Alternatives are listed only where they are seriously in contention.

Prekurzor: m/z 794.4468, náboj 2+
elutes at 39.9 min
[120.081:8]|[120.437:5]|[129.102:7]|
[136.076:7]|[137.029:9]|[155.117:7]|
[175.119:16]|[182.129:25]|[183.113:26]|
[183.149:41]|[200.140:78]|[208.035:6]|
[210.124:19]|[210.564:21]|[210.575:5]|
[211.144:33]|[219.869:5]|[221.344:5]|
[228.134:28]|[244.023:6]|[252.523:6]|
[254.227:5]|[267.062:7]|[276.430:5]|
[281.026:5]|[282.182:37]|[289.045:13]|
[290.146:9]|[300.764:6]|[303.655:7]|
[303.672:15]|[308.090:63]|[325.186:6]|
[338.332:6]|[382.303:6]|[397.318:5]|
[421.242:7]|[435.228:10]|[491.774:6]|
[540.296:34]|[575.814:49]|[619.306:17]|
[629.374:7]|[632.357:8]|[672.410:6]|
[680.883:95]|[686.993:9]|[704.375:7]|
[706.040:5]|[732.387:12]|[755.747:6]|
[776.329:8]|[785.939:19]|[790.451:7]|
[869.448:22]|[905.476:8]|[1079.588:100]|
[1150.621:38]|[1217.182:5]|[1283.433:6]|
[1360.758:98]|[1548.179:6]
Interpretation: QVPIAPLHLSLEDR
Estimated probability: 99%
Share of listed intensity explained: 68% | Bond coverage: 10 of 13 | Precursor neutral mass: 1586.879 Da
Peak identities: 175.12 y1 +R, 290.15 y2 +D, 619.31 y5 +SLE, 732.39 y6 +L, 869.45 y7 +H, 435.23 y7^2, 491.77 y8^2 +L, 1079.59 y9 +P, 540.30 y9^2, 1150.62 y10 +A, 575.81 y10^2, 632.36 y11^2 +I, 1360.76 y12 +P, 680.88 y12^2, 228.13 b2 +QV, 325.19 b3 +P, 210.12 b2-H2O, 421.24 b4-NH3, 200.14 a2, 785.94 parent-NH3^2, 183.15 int. PI-CO, 211.14 int. PI, 282.18 int. PIA, 629.37 int. PIAPLH

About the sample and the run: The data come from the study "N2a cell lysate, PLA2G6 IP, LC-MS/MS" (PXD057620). Organism of origin: Mus musculus. Conditions of this sample: strain: N2a; material: cell lysate; treatment: PLA2G6 antibody pull-down; medium: DMEM with 10% fetal bovine serum; extract: co-immunoprecipitation, in-gel trypsin digest. Peptides were generated by digestion with trypsin. Fragmentation by HCD; spectra measured on Q Exactive.